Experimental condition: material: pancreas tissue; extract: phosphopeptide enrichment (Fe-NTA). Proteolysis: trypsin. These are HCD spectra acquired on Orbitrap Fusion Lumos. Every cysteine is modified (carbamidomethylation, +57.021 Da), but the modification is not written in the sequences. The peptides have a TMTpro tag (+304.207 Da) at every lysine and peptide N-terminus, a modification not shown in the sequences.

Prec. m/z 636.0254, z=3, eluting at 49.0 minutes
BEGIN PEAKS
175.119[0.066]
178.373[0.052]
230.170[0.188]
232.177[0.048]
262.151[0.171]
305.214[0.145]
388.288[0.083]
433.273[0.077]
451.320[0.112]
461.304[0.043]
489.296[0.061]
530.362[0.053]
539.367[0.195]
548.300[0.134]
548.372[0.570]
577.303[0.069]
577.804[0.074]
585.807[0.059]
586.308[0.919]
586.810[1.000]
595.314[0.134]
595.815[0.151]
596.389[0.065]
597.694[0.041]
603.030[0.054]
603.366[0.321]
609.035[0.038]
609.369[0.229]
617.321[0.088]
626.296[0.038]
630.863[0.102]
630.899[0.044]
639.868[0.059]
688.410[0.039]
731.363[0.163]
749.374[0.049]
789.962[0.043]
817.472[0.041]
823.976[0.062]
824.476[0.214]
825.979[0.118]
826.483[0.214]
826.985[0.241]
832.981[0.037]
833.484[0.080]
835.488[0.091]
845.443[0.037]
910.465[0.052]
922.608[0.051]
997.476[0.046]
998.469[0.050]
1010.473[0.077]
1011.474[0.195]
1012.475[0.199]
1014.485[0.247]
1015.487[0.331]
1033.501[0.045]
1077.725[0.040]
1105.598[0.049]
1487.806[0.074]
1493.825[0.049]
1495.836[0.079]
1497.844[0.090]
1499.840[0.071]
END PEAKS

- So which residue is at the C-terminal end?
  K, lysine.

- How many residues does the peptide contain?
  A total of 8 residues.

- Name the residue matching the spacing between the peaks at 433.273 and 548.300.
  The gap equals 115.027 and corresponds to aspartate (D), which has a residue mass of 115.027.

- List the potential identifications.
  QDS(+79.97)NPKPK
How sure: secure

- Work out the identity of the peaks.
  305.214 whole tag
433.273 b1
451.320 y1
530.362 y2-H2O
539.367 y4++
548.300 b2
548.372 y2
596.389 y5++
603.366 precursor-H3PO4+++
617.321 b3-H3PO4
630.863 b6-H3PO4++
630.899 y6-H3PO4++
688.410 y7-H3PO4++
731.363 b4-H3PO4
1077.725 y4

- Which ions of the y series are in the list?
  y1, y2, y4 and y5.

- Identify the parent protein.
  Cordon-bleu protein-like 1 (Cobll1, Q3UMF0), residues 792 to 799.

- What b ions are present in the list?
  b1 and b2.

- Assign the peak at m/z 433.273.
  m/z 433.273 is due to b1, that is, the first residue (Q), charge 1+.